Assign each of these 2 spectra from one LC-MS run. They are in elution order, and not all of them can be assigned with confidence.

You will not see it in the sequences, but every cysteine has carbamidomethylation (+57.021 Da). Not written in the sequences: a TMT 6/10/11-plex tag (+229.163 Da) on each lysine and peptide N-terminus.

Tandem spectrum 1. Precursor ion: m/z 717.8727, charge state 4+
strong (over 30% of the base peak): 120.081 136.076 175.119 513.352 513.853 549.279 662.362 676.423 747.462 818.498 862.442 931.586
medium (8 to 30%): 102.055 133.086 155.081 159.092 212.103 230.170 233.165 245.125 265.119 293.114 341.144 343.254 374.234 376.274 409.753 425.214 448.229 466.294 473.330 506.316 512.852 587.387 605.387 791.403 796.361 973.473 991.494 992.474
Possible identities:
1) LYVAAAIIESP[Oxidation]GGEMEEAELTSWR at M+1 (low, 45%)
2) LYVAAAIIESPGGEM[Oxidation]EEAELTSWR at M+1 (low, 40%)
Protein's organism: Felis catus
Explained peaks for the leading candidate: immonium E 102.06; immonium Y 136.08; immonium W 159.09; y1+ 175.12; intact tag 230.17; b1+ 343.25; y3+ 448.23; b2+ 506.32; y4+ 549.28; b3+ 605.39; y5+ 662.36; b4+ 676.42; b5+ 747.46; y6+ 791.40; b6+ 818.50; y7+ 862.44; b7+ 931.59; y8-H2O+ 973.47; y8+ 991.49

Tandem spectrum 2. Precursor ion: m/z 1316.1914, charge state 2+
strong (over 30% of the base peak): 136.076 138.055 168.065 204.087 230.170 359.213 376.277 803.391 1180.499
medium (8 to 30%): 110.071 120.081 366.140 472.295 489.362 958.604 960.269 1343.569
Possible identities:
1) ELSEDFDDYVMVVEQIIK at M+1 (fairly high, 90%)
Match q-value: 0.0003; Protein's organism: Felis catus
Explained peaks: immonium F 120.08; immonium Y 136.08; intact tag 230.17; b1+ 359.21; y1+ 376.28; b2+ 472.30; y2+ 489.36; b5+ 803.39; y6+ 958.60; b8+ 1180.50; b9+ 1343.57

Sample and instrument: Sample from Felis catus. Conditions of this sample: material: serum. Digestion was done with trypsin. Instrument for these spectra: Q Exactive.